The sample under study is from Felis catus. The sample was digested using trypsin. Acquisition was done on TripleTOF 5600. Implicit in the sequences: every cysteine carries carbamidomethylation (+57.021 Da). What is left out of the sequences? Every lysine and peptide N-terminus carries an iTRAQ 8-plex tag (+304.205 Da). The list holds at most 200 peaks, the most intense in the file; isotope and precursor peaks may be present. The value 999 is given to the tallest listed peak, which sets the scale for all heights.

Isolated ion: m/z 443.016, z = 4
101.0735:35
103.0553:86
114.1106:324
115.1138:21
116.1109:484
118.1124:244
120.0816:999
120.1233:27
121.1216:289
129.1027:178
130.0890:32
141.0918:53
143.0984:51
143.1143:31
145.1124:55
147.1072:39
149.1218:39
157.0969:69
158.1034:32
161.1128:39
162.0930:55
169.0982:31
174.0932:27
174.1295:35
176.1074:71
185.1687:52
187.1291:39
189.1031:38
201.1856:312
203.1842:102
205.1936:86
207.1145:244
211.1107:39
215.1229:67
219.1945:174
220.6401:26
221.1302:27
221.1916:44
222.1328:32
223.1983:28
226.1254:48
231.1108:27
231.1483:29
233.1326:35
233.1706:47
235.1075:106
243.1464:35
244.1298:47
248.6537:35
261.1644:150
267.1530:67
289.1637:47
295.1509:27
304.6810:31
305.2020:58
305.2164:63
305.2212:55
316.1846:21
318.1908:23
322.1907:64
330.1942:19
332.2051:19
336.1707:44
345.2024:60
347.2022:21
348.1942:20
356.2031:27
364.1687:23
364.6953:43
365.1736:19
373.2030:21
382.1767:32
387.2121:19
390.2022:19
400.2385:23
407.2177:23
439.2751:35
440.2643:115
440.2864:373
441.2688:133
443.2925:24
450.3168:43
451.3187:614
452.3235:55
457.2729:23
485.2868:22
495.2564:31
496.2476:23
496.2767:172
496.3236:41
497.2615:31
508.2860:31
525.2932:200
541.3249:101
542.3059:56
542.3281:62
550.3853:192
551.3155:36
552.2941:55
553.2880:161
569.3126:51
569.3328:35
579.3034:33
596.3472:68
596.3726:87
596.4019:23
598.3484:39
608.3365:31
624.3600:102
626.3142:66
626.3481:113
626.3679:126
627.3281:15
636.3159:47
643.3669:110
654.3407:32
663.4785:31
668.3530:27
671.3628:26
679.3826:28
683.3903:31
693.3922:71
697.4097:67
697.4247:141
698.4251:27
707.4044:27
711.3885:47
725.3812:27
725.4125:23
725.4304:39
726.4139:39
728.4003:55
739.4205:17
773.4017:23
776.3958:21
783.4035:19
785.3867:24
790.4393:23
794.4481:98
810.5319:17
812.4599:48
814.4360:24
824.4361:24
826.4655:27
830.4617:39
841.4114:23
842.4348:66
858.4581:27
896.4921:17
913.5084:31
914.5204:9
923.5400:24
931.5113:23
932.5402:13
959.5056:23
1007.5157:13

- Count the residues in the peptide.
  A total of 10 residues.

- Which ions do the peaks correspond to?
  451.32: y1 +K
550.39: y2 +V
663.48: y3 +L
810.53: y4 +F
569.33: b2 +TY
626.35: b3 +G
725.41: b4 +V
812.46: b5 +S
959.51: b6 +F
551.32: b2-H2O
608.34: b3-H2O
707.40: b4-H2O
794.45: b5-H2O
541.32: a2
598.35: a3
697.42: a4
305.22: tag ion
114.11: tag reporter
115.11: tag reporter
116.11: tag reporter
118.11: tag reporter
121.12: tag reporter
452.32: y1 isotope
542.33: a2 isotope
698.43: a4 isotope

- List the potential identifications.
  TYGVSFFLVK, 99%

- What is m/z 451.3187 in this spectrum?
  Ion: y1. m/z: 451.3187. Corresponds to the last residue (K), charge 1+.

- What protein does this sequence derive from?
  Talin 1 (TLN1, A0ABI7X3Y4), residues 307 to 316 (other genes whose proteins hold it: 1).

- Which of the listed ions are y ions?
  y1, y2, y3 and y4.

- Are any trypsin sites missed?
  No, none.